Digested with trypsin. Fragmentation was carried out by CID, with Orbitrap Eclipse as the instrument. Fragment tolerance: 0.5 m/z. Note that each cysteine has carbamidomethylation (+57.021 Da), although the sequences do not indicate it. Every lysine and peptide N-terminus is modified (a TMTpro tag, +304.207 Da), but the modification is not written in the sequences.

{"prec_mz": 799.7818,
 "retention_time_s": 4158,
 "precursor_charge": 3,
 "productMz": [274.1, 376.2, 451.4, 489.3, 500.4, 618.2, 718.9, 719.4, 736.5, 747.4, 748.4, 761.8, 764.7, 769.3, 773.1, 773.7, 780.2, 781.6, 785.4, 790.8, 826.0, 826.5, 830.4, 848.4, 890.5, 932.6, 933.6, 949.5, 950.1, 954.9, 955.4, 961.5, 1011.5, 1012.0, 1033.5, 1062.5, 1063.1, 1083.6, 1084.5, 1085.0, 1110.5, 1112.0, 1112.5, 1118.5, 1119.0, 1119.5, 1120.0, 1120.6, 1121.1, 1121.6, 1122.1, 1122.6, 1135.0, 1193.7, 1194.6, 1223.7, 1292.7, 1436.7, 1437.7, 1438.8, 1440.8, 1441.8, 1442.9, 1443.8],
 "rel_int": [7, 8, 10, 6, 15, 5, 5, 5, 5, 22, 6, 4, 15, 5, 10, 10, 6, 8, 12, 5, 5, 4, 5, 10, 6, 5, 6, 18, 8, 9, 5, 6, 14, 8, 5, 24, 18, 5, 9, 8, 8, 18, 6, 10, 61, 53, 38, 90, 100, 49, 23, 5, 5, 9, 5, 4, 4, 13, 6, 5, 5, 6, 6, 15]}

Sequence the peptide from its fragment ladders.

The precursor ion (m/z 799.7818, charge 3+) has a neutral mass of 2396.324 Da.

y ions: C-terminus first, starting mass water plus a proton (19.018):
y2 274.1: +255.1 = possibly R + V
y4 500.4: +226.3 = possibly E + P, or L/I + L/I
y5 932.6: +432.2 = K(+304.21)
y6 1033.5: +100.9 = T
y7 1193.7: +160.2 = C(+57.02)
y8 1292.7: +99.0 = V
y10 1436.7: +144.0 = possibly G + S
Spacing between the final y ion and MH+: 960.6 = a gap (residues unknown)

From the N-terminus, the b series, with one proton (1.007) as its origin:
b1 376.2: +375.2 = A with the terminal +304.21
b2 489.3: +113.1 = L/I
b3 618.2: +128.9 = E
b4 747.4: +129.2 = E
b5 848.4: +101.0 = T
b6 961.5: +113.1 = L/I

From these steps alone: ALEETL(144.0 Da)VCTK(226.3 Da)(255.1 Da). Any L could be I.

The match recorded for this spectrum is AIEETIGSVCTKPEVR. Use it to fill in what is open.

The gap of 144.0 is GS, calculated 144.053.
The gap of 226.3 is PE, calculated 226.095.
The gap of 255.1 is VR, calculated 255.170.
Calculated mass 2396.323 Da; observed 2396.324 Da.

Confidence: 99%
Annotated peaks:
| m/z | ion |
|---|---|
| 274.1 | y2 |
| 376.2 | b1 |
| 489.3 | b2 |
| 500.4 | y4 |
| 618.2 | b3 |
| 718.9 | y10(2+) |
| 747.4 | b4 |
| 748.4 | b4 iso1 |
| 826.0 | y12(2+) |
| 830.4 | b5-H2O |
| 848.4 | b5 |
| 890.5 | y13(2+) |
| 932.6 | y5 |
| 933.6 | a6 |
| 949.5 | b12(2+) |
| 954.9 | y14(2+) |
| 961.5 | b6 |
| 1011.5 | y15(2+) |
| 1033.5 | y6 |
| 1062.5 | b14(2+) |
| 1112.0 | b15(2+) |
| 1193.7 | y7 |
| 1194.6 | y7 iso1 |
| 1292.7 | y8 |
| 1436.7 | y10 |
| 1437.7 | y10 iso1 |